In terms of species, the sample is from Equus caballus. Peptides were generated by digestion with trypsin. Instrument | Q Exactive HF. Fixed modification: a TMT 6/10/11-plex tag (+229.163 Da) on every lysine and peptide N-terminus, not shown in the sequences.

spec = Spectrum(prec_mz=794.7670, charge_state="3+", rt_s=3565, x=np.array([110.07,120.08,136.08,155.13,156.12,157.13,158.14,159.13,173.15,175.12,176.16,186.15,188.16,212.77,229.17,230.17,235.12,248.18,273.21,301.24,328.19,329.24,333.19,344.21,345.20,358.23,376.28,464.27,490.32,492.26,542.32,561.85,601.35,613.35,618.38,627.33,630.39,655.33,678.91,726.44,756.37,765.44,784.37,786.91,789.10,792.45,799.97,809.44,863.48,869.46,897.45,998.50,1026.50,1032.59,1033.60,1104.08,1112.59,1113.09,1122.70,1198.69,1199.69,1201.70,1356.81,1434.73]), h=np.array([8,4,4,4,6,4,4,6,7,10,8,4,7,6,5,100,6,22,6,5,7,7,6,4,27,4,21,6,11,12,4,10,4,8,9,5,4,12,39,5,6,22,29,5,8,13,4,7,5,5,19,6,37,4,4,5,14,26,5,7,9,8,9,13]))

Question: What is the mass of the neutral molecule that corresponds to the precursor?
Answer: First m/z − 1.00728, then × 3: 2381.279 Da.

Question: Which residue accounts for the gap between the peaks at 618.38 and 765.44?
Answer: Spacing 147.06 -> phenylalanine (F), residue mass 147.07.

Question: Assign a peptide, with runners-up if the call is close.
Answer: DFYELEPHKFQNK - 0.99

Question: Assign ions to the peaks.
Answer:
y1: 376.28
y2: 490.32
y3: 618.38
y4: 765.44
y5: 1122.70
y5 2+: 561.85
y6 2+: 630.39
y7: 1356.81
y7 2+: 678.91
y9 2+: 799.97
b1: 345.20
b2: 492.26
b3: 655.33
b4: 784.37
b5: 897.45
b6: 1026.50
b9 2+: 809.44
y3-NH3: 601.35
a2: 464.27
a3: 627.33
a4: 756.37
a5: 869.46
a6: 998.50
prec-NH3 3+: 789.10
int PH: 235.12
H immonium: 110.07
F immonium: 120.08
Y immonium: 136.08
cleaved tag: 230.17

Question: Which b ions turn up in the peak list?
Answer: b1, b2, b3, b4, b5, b6 and b9.

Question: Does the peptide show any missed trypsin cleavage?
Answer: Number missed: 1, directly after K9.

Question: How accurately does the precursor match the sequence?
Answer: That is an error of -8.2 ppm, since the calculated m/z is 794.7735.

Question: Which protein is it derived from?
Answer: Glycogen phosphorylase, muscle form (PYGM, P00489, Oryctolagus cuniculus), residues 471 to 483 (other genes whose proteins hold it: 1).